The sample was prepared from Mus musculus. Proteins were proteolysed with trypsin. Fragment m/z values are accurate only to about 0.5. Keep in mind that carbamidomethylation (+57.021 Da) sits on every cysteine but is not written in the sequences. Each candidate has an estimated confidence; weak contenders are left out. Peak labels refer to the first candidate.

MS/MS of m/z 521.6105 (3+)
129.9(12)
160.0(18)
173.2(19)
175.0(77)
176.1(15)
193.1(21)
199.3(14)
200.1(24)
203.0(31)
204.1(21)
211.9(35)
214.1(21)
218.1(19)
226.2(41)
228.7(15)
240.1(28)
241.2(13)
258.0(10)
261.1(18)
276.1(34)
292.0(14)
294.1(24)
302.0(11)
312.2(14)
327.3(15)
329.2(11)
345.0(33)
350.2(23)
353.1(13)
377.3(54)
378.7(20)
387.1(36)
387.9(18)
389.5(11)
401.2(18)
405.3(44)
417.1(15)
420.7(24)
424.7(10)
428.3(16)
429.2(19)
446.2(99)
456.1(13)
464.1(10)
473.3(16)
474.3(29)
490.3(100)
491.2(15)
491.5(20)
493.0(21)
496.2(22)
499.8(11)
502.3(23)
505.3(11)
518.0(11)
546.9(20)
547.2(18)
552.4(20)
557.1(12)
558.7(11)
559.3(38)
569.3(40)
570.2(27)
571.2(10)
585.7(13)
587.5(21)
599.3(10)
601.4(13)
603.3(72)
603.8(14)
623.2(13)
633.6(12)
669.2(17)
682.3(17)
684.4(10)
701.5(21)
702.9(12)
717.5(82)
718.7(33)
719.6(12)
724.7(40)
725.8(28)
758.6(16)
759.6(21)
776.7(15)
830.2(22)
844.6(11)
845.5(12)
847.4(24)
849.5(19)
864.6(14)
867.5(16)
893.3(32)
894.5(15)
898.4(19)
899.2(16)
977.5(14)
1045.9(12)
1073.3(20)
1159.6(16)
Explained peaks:
  175.0 y1
  240.1 b2-H2O
  258.0 b2
  276.1 y2
  377.3 y3
  387.1 b3-H2O
  405.3 b3
  490.3 y4
  491.2 y4 iso1
  603.3 y5
  717.5 y6 or y12^2+
  845.5 y7
Potential peptides:
- EQM(ox)ISLQNLLTTR [firm, 99%]
Chemical formula: C65H115N19O23S
Monoisotopic mass: 1561.8134 Da
Precursor error: -2.4 ppm
Matched intensity: 25%
Bonds covered: 8 of 12
Protein match: U3 small nucleolar RNA-associated protein 14 homolog A (Utp14a, Q640M1)
Residues: 552-564
Species: Mus musculus
Neutral mass: 1561.810 Da
Order not shown by the fragments: E1-Q2, I4-L6, Q7-N8